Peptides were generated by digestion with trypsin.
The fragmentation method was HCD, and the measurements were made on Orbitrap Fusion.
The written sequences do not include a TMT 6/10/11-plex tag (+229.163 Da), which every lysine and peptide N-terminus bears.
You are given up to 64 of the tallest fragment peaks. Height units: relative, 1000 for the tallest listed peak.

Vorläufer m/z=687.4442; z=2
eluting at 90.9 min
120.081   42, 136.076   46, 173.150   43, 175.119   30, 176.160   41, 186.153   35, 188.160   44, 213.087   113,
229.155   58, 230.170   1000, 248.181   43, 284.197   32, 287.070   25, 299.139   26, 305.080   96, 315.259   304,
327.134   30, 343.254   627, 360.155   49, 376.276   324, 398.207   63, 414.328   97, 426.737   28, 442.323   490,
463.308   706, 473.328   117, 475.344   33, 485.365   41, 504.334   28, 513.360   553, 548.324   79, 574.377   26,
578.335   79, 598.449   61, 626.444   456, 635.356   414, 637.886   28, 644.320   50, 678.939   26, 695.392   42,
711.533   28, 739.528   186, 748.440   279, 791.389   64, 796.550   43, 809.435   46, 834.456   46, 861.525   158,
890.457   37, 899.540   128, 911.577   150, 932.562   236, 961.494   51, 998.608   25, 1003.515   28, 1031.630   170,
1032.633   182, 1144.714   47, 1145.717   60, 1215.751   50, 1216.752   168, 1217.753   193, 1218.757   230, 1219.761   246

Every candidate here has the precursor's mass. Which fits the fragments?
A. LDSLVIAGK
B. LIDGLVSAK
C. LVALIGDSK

It is C, LVALIGDSK. Series b and y, matched ions: 5 for A, 4 for B and 16 for C.

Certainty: 0.99
Fragment annotation: [(230.170, "whole tag"), (284.197, "VAL internal"), (315.259, "a1"), (343.254, "b1"), (376.276, "y1"), (414.328, "a2"), (442.323, "b2"), (463.308, "y2"), (485.365, "a3"), (513.360, "b3"), (578.335, "y3"), (598.449, "a4"), (626.444, "b4"), (635.356, "y4"), (711.533, "a5"), (739.528, "b5"), (748.440, "y5"), (796.550, "b6"), (861.525, "y6"), (911.577, "b7"), (932.562, "y7"), (998.608, "b8"), (1031.630, "y8"), (1032.633, "y8 iso1")]